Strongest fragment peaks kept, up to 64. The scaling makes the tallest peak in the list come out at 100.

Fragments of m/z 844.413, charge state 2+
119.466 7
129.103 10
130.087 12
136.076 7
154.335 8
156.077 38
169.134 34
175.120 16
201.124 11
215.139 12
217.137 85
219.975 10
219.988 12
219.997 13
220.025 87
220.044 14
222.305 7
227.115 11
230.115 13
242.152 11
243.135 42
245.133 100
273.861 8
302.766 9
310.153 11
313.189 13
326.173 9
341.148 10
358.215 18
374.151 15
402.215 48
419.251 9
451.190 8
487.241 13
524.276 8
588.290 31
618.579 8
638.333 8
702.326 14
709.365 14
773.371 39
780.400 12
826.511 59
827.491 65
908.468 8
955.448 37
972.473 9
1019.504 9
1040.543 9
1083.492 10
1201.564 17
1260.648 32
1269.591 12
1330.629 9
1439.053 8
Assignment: LMLETQQAANTLM[Oxidation]AH
Estimated confidence: confident, 99%
PTMs: oxidation on M13 | Intensity explained: 43% | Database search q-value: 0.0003 | Protein's organism: Drosophila melanogaster | Peptide ends: one end was not made by the enzyme | Order not fixed by the main ion series: L1-M2, T5-Q6, Q7-A8
Peak assignments: 156.077: y1; 227.115: y2; 374.151: y3; 487.241: y4; 588.290: y5; 702.326: y6; 773.371: y7; 972.473: y9; 1201.564: y11; 1330.629: y12; 245.133: b2; 358.215: b3; 310.153: y3-64; 709.365: y7-64; 780.400: y8-64; 908.468: y9-64; 955.448: y9-17; 1083.492: y10-17; 217.137: a2

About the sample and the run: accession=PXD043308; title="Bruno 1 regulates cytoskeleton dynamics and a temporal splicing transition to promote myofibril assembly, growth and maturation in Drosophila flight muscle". Taxon: Drosophila melanogaster. Sample conditions: material: flight muscle. Protein cleavage by trypsin. Fragmentation by HCD; spectra measured on Q Exactive HF.